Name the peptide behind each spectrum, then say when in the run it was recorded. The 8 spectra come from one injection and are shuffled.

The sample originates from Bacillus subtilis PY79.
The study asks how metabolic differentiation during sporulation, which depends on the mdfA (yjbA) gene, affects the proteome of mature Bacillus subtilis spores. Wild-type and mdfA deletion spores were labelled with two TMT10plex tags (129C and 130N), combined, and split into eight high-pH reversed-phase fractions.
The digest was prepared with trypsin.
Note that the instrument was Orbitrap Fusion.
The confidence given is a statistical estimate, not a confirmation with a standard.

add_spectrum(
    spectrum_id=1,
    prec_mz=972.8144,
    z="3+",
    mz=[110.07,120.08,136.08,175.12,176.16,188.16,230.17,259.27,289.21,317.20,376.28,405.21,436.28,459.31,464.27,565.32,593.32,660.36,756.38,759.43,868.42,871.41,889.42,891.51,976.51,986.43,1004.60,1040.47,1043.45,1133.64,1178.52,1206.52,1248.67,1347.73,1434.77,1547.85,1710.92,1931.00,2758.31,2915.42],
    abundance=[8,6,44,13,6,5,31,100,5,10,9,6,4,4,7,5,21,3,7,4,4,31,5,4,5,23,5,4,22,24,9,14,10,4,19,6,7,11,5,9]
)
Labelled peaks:
| m/z | ion |
|---|---|
| 175.12 | y1 +R |
| 405.21 | y3 +TE |
| 891.51 | y5 +K[TMT6plex]E |
| 1004.60 | y6 +I |
| 1133.64 | y7 +E |
| 1248.67 | y8 +D |
| 1347.73 | y9 +V |
| 1434.77 | y10 +S |
| 1547.85 | y11 +I |
| 1710.92 | y12 +Y |
| 1931.00 | y14 +GY |
| 317.20 | b1 +[TMT6plex]-S |
| 464.27 | b2 +F |
| 593.32 | b3 +E |
| 756.38 | b4 +Y |
| 871.41 | b5 +D |
| 986.43 | b6 +N[Deamidated] |
| 1043.45 | b7 +G |
| 1206.52 | b8 +Y |
| 289.21 | a1 |
| 436.28 | a2 |
| 565.32 | a3 |
| 1178.52 | a8 |
| 120.08 | F immonium |
| 136.08 | Y immonium |
| 230.17 | intact tag |
Possible identities:
1. [TMT6plex]-SFEYDN[Deamidated]GYYISVDEIK[TMT6plex]ETER (99%)
RT (min): 77.1

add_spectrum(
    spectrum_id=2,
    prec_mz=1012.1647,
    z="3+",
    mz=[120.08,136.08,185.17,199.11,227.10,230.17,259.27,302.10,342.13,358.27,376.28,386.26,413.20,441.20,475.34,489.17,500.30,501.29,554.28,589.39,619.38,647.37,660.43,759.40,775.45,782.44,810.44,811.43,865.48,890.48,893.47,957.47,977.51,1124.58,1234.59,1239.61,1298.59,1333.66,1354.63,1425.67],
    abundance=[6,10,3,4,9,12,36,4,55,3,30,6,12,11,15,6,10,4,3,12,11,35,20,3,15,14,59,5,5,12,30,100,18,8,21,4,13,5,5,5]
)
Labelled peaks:
| m/z | ion |
|---|---|
| 376.28 | y1 +K[TMT6plex] |
| 475.34 | y2 +V |
| 589.39 | y3 +N |
| 660.43 | y4 +A |
| 775.45 | y5 +D |
| 890.48 | y6 +N[Deamidated] |
| 977.51 | y7 +S |
| 1124.58 | y8 +F |
| 1239.61 | y9 +D |
| 1354.63 | y10 +D |
| 1425.67 | y11 +A |
| 386.26 | b2 +[TMT6plex]-GV |
| 500.30 | b3 +N |
| 647.37 | b4 +F |
| 810.44 | b5 +Y |
| 957.47 | b6 +M[Oxidation] |
| 1298.59 | b9 +PED |
| 554.28 | y8-NH3(2+) |
| 893.47 | b6-CH4SO |
| 1234.59 | b9-CH4SO |
| 1333.66 | b10-CH4SO |
| 358.27 | a2 |
| 619.38 | a4 |
| 782.44 | a5 |
| 199.11 | int. PE-CO |
| 227.10 | int. PE |
| 302.10 | int. ADD |
| 342.13 | int. PED |
| 441.20 | int. PEDV |
| 489.17 | int. M[Oxidation]PED |
| 120.08 | F immonium |
| 136.08 | Y immonium |
| 230.17 | intact tag |
Possible identities:
1. [TMT6plex]-GVNFYM[Oxidation]PEDVLVADDFSN[Deamidated]DANVK[TMT6plex] (99%)
RT (min): 93.6

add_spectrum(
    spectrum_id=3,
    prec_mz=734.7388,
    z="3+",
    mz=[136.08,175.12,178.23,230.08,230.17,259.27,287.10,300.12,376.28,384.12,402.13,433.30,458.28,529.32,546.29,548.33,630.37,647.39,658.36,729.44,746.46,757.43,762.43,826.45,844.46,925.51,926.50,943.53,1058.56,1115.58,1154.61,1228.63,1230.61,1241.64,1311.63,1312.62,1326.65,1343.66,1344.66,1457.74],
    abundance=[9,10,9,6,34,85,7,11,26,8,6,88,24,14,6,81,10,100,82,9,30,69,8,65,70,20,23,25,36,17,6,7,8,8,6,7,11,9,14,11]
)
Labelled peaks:
| m/z | ion |
|---|---|
| 376.28 | y1 +K[TMT6plex] |
| 433.30 | y2 +G |
| 548.33 | y3 +N[Deamidated] |
| 647.39 | y4 +V |
| 746.46 | y5 +V |
| 458.28 | b2 +[TMT6plex]-LD |
| 529.32 | b3 +A |
| 658.36 | b4 +E |
| 757.43 | b5 +V |
| 844.46 | b6 +S |
| 943.53 | b7 +V |
| 1058.56 | b8 +D |
| 1115.58 | b9 +G |
| 1343.66 | b11 +NN |
| 630.37 | y4-NH3 |
| 729.44 | y5-NH3 |
| 826.45 | b6-H2O |
| 925.51 | b7-H2O |
| 1326.65 | b11-NH3 |
| 287.10 | int. DGN |
| 230.17 | intact tag |
| 1344.66 | b11 isotope |
Possible identities:
1. [TMT6plex]-LDAEVSVDGNNLVVN[Deamidated]GK[TMT6plex] (99%)
RT (min): 121.8

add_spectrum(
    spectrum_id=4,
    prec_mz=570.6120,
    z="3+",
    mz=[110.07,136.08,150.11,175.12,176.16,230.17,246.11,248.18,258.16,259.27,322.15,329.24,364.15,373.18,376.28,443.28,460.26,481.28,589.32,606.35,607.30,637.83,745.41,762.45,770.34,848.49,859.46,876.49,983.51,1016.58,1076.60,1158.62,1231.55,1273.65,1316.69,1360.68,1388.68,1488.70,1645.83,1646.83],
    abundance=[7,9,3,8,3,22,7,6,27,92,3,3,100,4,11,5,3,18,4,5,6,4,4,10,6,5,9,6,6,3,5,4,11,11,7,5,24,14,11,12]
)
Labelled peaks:
| m/z | ion |
|---|---|
| 175.12 | y1 +R |
| 322.15 | y2 +M[Oxidation] |
| 329.24 | b1 +[TMT6plex]-V |
| 443.28 | b2 +N |
| 606.35 | b3 +Y |
| 762.45 | b4 +R |
| 876.49 | b5 +N |
| 1158.62 | b8 +PAN |
| 1273.65 | b9 +D |
| 1388.68 | b10 +D |
| 258.16 | y2-CH4SO |
| 373.18 | y3-CH4SO |
| 770.34 | y7-CH4SO |
| 589.32 | b3-NH3 |
| 745.41 | b4-NH3 |
| 859.46 | b5-NH3 |
| 848.49 | a5 |
| 1360.68 | a10 |
| 136.08 | Y immonium |
| 230.17 | intact tag |
Possible identities:
1. [TMT6plex]-VNYRNPANDDM[Oxidation]R (99%)
RT (min): 21.6

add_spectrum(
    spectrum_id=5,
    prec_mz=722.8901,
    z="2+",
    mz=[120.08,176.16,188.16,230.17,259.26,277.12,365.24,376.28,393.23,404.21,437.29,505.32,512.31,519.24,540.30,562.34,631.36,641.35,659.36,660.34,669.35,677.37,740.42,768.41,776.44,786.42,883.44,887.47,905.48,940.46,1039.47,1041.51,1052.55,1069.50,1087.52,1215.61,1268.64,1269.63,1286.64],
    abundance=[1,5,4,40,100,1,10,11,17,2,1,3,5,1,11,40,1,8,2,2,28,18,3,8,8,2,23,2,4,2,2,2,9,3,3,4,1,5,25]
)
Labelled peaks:
| m/z | ion |
|---|---|
| 376.28 | y1 +K[TMT6plex] |
| 505.32 | y2 +E |
| 562.34 | y3 +G |
| 677.37 | y4 +N[Deamidated] |
| 776.44 | y5 +V |
| 905.48 | y6 +E |
| 1052.55 | y7 +F |
| 393.23 | b1 +[TMT6plex]-Y |
| 540.30 | b2 +F |
| 669.35 | b3 +E |
| 768.41 | b4 +V |
| 883.44 | b5 +N[Deamidated] |
| 940.46 | b6 +G |
| 1069.50 | b7 +E |
| 659.36 | y4-H2O |
| 660.34 | y4-NH3 |
| 887.47 | y6-H2O |
| 365.24 | a1 |
| 512.31 | a2 |
| 641.35 | a3 |
| 740.42 | a4 |
| 1041.51 | a7 |
| 277.12 | int. FE |
| 120.08 | F immonium |
| 230.17 | intact tag |
Possible identities:
1. [TMT6plex]-YFEVN[Deamidated]GEK[TMT6plex] (99%)
RT (min): 53.5

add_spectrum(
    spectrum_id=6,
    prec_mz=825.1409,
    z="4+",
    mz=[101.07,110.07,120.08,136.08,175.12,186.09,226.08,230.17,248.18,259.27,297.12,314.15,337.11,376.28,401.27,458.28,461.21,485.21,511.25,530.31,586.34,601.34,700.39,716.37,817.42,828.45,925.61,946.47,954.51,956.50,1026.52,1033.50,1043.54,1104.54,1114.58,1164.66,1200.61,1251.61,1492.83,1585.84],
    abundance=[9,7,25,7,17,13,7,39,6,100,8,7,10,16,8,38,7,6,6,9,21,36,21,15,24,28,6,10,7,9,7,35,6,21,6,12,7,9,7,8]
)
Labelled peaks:
| m/z | ion |
|---|---|
| 175.12 | y1 +R |
| 530.31 | y4 +QQV |
| 601.34 | y5 +A |
| 716.37 | y6 +D |
| 817.42 | y7 +T |
| 946.47 | y8 +E |
| 1033.50 | y9 +S |
| 1104.54 | y10 +A |
| 1251.61 | y11 +F |
| 458.28 | b1 +[TMT6plex]-K[Succinyl] |
| 586.34 | b2 +Q |
| 700.39 | b3 +N |
| 828.45 | b4 +Q |
| 956.50 | b5 +Q |
| 1043.54 | b6 +S |
| 1114.58 | b7 +A |
| 1026.52 | b6-NH3 |
| 186.09 | int. GQ |
| 314.15 | int. GQQ |
| 101.07 | Q immonium |
| 120.08 | F immonium |
| 230.17 | intact tag |
Possible identities:
1. [TMT6plex]-K[Succinyl]QNQQSAGQQGQFGTEFASETDAQQVR (90%)
RT (min): 50.7

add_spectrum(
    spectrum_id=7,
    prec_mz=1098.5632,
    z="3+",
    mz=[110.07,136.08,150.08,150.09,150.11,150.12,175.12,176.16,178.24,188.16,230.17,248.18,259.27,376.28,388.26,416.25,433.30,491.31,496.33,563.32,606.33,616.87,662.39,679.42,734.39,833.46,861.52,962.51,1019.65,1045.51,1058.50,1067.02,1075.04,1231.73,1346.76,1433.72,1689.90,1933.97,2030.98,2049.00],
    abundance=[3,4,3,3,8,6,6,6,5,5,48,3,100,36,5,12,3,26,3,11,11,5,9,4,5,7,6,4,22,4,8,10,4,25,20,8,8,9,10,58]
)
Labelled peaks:
| m/z | ion |
|---|---|
| 376.28 | y1 +K[TMT6plex] |
| 491.31 | y2 +D |
| 606.33 | y3 +N[Deamidated] |
| 734.39 | y4 +Q |
| 833.46 | y5 +V |
| 962.51 | y6 +E |
| 416.25 | b1 +[TMT6plex]-W |
| 563.32 | b2 +F |
| 662.39 | b3 +V |
| 1019.65 | b4 +K[TMT6plex] |
| 1231.73 | b6 +PN[Deamidated] |
| 1346.76 | b7 +D |
| 1689.90 | b10 +EVD |
| 1933.97 | b12 +ED |
| 2049.00 | b13 +D |
| 2030.98 | b13-H2O |
| 388.26 | a1 |
| 230.17 | intact tag |
Possible identities:
1. [TMT6plex]-WFVK[TMT6plex]PN[Deamidated]DEVDEDDVLAEVQN[Deamidated]DK[TMT6plex] (98%)
RT (min): 90.3

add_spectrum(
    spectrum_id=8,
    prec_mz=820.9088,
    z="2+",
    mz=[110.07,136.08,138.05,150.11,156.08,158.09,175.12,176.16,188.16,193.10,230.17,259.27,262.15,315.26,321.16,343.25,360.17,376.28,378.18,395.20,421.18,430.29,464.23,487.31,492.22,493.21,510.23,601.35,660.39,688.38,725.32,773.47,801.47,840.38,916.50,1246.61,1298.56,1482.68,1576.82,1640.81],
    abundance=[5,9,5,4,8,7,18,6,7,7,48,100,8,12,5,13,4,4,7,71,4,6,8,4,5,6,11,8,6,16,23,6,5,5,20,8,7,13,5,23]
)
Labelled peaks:
| m/z | ion |
|---|---|
| 175.12 | y1 +R |
| 395.20 | y3 +GY |
| 510.23 | y4 +N[Deamidated] |
| 725.32 | y6 +TN |
| 1298.56 | y12 |
| 343.25 | b1 +[TMT6plex]-L |
| 430.29 | b2 +S |
| 487.31 | b3 +G |
| 601.35 | b4 +N |
| 688.38 | b5 +S |
| 801.47 | b6 +I |
| 916.50 | b7 +D |
| 1246.61 | b10 +TNN[Deamidated] |
| 158.09 | y1-NH3 |
| 321.16 | y2-NH3 |
| 378.18 | y3-NH3 |
| 492.22 | y4-H2O |
| 493.21 | y4-NH3 |
| 315.26 | a1 |
| 660.39 | a5 |
| 773.47 | a6 |
| 1640.81 | parent |
| 136.08 | Y immonium |
| 230.17 | intact tag |
Possible identities:
1. [TMT6plex]-LSGNSIDTNN[Deamidated]GYR (99%)
RT (min): 39.2